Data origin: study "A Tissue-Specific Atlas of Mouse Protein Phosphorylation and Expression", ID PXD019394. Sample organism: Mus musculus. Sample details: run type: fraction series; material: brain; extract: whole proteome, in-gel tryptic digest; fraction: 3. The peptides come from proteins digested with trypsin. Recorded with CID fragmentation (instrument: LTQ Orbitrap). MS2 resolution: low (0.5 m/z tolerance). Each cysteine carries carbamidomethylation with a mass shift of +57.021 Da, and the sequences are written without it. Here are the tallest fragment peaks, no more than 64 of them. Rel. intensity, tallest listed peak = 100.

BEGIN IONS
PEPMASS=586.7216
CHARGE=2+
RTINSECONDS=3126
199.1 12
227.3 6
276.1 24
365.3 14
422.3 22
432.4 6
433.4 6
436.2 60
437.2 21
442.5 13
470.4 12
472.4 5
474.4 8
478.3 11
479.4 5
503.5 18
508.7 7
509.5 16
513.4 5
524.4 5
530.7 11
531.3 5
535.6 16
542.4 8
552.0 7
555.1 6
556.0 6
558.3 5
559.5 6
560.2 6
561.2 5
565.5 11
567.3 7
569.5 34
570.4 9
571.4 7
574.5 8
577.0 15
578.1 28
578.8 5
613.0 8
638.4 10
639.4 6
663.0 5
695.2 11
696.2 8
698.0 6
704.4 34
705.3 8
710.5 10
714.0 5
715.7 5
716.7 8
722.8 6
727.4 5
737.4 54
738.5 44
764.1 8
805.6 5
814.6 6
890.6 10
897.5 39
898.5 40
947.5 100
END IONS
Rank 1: FCGLCVCPC [very high, 98%]
Mods: only the fixed ones
Elemental formula: C47H73N13O14S4
Explained intensity: 29%
Cleavages seen: 5 of 8
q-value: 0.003
Protein: Synaptosomal-associated protein 25 (Snap25, P60879)
Organism: Mus musculus
Specificity: one end was not made by the enzyme
Peak assignments: 276.1 y2, 436.2 y3, 695.2 y5, 365.3 b3, 478.3 b4, 638.4 b5, 737.4 b6, 897.5 b7, 578.1 precursor-18^2, 437.2 y3 13C